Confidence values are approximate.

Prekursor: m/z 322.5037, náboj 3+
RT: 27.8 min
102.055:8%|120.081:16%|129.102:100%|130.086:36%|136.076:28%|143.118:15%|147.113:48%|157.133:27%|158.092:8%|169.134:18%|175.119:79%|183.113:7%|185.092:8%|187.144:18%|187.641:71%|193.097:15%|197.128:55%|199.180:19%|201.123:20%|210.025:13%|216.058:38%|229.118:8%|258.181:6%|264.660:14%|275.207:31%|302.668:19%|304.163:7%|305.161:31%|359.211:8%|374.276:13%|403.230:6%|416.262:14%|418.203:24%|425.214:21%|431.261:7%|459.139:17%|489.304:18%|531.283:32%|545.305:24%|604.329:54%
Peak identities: 147.113 y1, 275.207 y2, 374.276 y3, 187.641 y3++, 489.304 y4, 604.329 y5, 302.668 y5++, 359.211 y6++, 129.102 y1-H2O, 130.086 y1-NH3, 258.181 y2-NH3, 185.092 b2-CH4SO
Best candidate: M[+15.9949]TIDDVKK
Conf.: high, 99%
PTMs: oxidation on M1 | Monoisotopic mass: 964.4899 Da | Matched intensity: 41% | Precursor neutral mass: 964.489 Da | Order not shown by the fragments: M1-T2

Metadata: Conditions of this sample: organism: microbial mat metagenome (Epsilon- and Gammaproteobacteria); material: filamentous microbial biofilm; setting: shallow-water marine gas vent, about 3 m depth; extract: total protein, Laemmli buffer and urea, in-gel trypsin digest; method: label-free nanoLC-MS/MS, C18, Q Exactive HF, data-dependent acquisition. The protease used was trypsin.